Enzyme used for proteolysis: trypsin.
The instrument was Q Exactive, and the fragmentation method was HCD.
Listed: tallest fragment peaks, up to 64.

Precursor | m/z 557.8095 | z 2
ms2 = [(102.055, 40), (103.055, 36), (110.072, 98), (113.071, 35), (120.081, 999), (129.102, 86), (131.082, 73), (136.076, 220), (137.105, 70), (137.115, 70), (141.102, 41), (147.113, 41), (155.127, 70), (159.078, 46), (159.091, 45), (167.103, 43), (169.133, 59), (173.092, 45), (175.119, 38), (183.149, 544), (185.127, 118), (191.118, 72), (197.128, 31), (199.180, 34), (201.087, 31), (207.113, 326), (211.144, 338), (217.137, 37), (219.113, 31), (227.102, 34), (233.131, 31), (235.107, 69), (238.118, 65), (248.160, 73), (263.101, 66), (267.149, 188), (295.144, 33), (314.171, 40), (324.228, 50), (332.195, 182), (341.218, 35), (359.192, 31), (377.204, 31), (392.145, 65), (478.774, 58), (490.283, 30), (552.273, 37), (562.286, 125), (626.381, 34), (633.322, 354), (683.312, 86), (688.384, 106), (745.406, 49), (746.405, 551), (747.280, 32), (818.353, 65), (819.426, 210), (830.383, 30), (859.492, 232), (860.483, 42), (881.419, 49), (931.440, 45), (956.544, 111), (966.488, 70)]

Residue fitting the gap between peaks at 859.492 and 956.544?
The gap amounts to 97.052; the matching residue is proline (P) at residue mass 97.053.

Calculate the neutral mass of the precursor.
Multiplying (m/z − 1.00728) by 2 gives a neutral mass of 1113.604 Da.

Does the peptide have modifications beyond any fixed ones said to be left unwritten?
Yes, this peptide carries a heavy SILAC label on R10.

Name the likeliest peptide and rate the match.
GTPLLATEFR[Label:13C(6)15N(4)]
Estimated confidence: near certain, 99%

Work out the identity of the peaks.
E immonium 102.06; F immonium 120.08; a2 131.08; b2 159.08; internal AT 173.09; internal PL-CO 183.15; y1 185.13; internal PL 211.14; b3-H2O 238.12; internal PLL 324.23; y2 332.20; y8++ 478.77; y4 562.29; y5 633.32; y6 746.41; y7 859.49; y8 956.54